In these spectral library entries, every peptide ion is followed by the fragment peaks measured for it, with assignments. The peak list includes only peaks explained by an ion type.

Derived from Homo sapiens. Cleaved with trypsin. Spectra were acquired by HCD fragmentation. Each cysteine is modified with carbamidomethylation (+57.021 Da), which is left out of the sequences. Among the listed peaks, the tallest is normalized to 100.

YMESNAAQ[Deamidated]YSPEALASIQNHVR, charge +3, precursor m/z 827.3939
136.077	27	Y immonium
175.120	7	y(1)
227.104	5	int PE
261.092	8	int ME
267.118	89	a(2)
295.113	58	b(2)
298.141	7	int PEA
411.247	7	y(3)
424.156	32	b(3)
427.237	5	y(7)^2+
462.756	4	y(8)^2+
511.190	10	b(4)
525.291	6	y(4)
607.225	4	b(5)-H2O
608.205	9	b(5)-NH3
625.234	6	b(5)
653.348	10	y(5)
667.864	21	y(12)^2+
679.242	16	b(6)-NH3
696.269	16	b(6)
711.382	24	y(13)^2+
711.878	24	y(13)^2+ M+1
729.359	5	y(20)^3+
729.695	11	y(20)^3+ M+1
750.284	7	b(7)-NH3
767.314	5	b(7)
773.038	6	y(21)^3+
792.914	37	y(14)^2+
793.414	53	y(14)^2+ M+1
821.396	8	precursor-H2O^3+
821.725	24	precursor-NH3^3+
848.433	11	y(15)-H2O^2+
848.929	13	y(15)-NH3^2+
853.473	17	y(7)
857.439	55	y(15)^2+
884.447	5	y(16)-NH3^2+
892.958	100	y(16)^2+
896.351	7	b(8)
924.506	19	y(8)
928.477	39	y(17)^2+
985.499	32	y(18)^2+
1029.013	54	y(19)^2+
1037.593	6	y(9)
1084.527	9	y(20)-H2O^2+
1085.029	20	y(20)-NH3^2+
1093.538	69	y(20)^2+
1334.727	14	y(12)
1335.721	17	y(12) M+1
1421.773	6	y(13)
Confidence in the match: firm

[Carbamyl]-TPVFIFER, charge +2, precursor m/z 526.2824
197.128	25	int PV
214.118	3	a(2)
224.102	6	b(2)-H2O
233.163	3	int FI-CO
242.112	4	b(2)
247.143	2	int VF
261.158	2	int FI
304.163	4	y(2)
341.181	3	b(3)
344.196	8	int PVF
434.203	2	y(3)-NH3
451.229	16	y(3)
454.254	29	y(7)^2+
564.312	28	y(4)
711.380	100	y(5)
810.449	29	y(6)
907.501	15	y(7)
Confidence in the match: firm